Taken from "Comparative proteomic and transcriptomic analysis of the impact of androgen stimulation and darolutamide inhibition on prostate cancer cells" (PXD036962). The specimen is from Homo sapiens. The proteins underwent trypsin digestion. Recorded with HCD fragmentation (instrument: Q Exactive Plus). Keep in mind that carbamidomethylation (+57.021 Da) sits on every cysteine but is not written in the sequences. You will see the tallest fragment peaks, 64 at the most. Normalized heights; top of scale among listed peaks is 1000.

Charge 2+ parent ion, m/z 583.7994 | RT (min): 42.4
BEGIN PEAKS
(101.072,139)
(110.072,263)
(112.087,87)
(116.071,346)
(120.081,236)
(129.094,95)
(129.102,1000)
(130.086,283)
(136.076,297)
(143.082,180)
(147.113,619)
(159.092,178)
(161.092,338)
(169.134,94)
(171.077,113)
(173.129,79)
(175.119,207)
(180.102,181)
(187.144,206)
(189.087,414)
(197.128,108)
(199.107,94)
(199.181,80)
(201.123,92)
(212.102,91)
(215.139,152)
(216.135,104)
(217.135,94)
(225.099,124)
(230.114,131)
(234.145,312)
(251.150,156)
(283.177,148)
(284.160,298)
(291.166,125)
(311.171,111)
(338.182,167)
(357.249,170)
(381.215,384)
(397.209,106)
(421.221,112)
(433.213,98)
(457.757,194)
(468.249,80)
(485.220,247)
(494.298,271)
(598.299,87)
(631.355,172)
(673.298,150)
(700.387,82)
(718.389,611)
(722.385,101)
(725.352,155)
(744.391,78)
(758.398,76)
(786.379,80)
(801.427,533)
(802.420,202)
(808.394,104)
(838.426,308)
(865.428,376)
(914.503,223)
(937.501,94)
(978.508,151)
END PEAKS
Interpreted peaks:
147.113  y1 +K
234.145  y2 +S
381.215  y3 +F
494.298  y4 +L
631.355  y5 +H
718.389  y6 +S
865.428  y7 +M[Oxidation]
433.213  y7 2+
978.508  y8 +I
189.087  b2 +ST
673.298  b6
786.379  b7 +L
129.102  y1-H2O
130.086  y1-NH3
216.135  y2-H2O
801.427  y7-CH4SO
914.503  y8-CH4SO
171.077  b2-H2O
284.160  b3-H2O
722.385  b7-CH4SO
161.092  a2
187.144  int TI-CO
197.128  int TI-H2O
215.139  int TI
225.099  int SH
251.150  int HL
338.182  int SHL
485.220  int IM[Oxidation]SH
110.072  immonium H
120.081  immonium F
What it could be:
1. STIM[Oxidation]SHLFSK (prob. 99%)
Chemical formula: C51H83N13O16S | Monoisotopic mass: 1165.5801 Da | Precursor mass error: +3.5 ppm | Explained intensity: 64% | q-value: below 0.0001 | Source protein: Integrator complex subunit 1 (INTS1, Q8N201) | Residues: 1097-1106 | Observed mass: 1165.584 Da | Order not shown by the fragments: S1-T2